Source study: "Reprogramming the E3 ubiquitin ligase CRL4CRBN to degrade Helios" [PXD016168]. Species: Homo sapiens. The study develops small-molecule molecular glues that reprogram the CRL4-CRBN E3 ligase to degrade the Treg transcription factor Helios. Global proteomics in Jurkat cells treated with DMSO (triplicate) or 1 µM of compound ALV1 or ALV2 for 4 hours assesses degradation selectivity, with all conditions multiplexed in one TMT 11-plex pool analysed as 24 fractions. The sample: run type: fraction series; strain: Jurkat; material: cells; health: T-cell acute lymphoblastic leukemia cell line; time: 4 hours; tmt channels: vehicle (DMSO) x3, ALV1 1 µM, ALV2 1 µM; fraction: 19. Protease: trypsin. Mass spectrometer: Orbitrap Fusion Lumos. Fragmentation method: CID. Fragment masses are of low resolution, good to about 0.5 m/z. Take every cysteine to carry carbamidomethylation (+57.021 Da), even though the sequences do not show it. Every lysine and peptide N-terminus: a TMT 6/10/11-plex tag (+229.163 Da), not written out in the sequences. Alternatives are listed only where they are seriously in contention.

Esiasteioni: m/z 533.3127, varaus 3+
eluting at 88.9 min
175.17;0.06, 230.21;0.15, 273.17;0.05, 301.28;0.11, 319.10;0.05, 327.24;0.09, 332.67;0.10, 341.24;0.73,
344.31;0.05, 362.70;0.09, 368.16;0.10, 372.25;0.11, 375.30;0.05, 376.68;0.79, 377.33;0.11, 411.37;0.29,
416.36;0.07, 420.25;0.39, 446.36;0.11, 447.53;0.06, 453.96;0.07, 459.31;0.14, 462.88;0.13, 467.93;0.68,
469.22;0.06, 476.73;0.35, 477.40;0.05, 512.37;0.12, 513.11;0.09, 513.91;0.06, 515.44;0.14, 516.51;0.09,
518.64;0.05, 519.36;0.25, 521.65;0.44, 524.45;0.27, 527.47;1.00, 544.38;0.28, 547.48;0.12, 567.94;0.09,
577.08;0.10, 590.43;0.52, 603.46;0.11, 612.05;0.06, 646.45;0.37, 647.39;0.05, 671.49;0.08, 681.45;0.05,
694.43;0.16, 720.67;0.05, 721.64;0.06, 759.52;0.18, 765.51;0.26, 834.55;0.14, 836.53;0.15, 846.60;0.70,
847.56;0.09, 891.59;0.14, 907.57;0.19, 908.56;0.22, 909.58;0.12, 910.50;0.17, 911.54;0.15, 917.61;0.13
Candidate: SINHASLISALSR [secure, 99%]
Mods: only the fixed ones
Chemical formula: C66[13C]4H121N20[15N]O21
Calculated mass: 1596.9150 Da
Precursor error: +0.8 ppm
Intensity explained: 57%
Bonds covered: 8 of 12
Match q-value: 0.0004
Neutral mass: 1596.916 Da
Residues whose order the peaks leave open: S1-N3, I8-S9, L11-S12
Explained peaks: 175.17 y1, 375.30 y3, 446.36 y4, 646.45 y6, 759.52 y7, 846.60 y8, 917.61 y9, 459.31 y9++, 544.38 b3, 681.45 b4, 341.24 b4++, 376.68 b5++, 420.25 b6++, 476.73 b7++, 577.08 b9++, 411.37 b6-H2O++, 467.93 b7-H2O++, 524.45 b8-H2O++, 567.94 b9-H2O++, 603.46 b10-H2O++, 527.47 precursor-H2O+++, 647.39 y6 isotope, 847.56 y8 isotope